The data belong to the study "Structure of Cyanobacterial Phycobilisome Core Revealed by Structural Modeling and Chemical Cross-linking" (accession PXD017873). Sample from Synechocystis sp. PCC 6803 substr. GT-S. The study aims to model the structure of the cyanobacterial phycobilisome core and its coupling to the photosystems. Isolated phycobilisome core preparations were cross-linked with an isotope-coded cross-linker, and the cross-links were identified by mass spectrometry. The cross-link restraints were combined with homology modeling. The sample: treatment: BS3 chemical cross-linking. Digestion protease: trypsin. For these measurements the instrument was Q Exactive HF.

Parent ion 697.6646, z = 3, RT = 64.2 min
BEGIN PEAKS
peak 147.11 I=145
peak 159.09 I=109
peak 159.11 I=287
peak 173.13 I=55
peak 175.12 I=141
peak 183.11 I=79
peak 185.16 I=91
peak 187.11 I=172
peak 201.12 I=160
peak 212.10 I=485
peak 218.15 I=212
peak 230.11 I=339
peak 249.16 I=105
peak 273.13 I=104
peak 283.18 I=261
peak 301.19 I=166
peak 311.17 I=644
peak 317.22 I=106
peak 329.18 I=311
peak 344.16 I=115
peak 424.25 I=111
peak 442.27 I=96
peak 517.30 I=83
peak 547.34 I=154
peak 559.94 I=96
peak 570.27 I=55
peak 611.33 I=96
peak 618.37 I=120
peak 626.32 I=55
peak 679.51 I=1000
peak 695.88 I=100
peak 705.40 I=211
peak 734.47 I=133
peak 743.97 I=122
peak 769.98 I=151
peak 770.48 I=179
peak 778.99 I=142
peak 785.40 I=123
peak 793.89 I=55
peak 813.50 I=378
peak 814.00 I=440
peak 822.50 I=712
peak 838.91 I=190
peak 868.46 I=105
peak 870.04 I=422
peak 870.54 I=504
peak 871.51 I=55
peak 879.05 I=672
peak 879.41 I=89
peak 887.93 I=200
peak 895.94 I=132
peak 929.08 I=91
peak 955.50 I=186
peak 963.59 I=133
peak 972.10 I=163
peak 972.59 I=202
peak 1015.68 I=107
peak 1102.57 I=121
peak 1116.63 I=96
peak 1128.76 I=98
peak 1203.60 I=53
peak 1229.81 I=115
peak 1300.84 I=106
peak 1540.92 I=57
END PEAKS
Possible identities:
  NWGM(ox)QQDLFSYSAPFRK	high, 85%
Modified residues: oxidation on M4
Formula: C95H135N25O27S
Calculated monoisotopic mass: 2089.9680 Da
Precursor mass error: +1.9 ppm
Order taken from the database: N1-W2, G3-M4, Q5-L8, P14-R16
Ions assigned: 705.40 y6, 955.50 y8, 547.34 y4, 147.11 y1, 895.94 y15 2+, 785.40 y13-NH3 2+, 1102.57 y9, 618.37 y5, 159.09 imm W, 868.46 y7, 273.13 a2, 793.89 y13 2+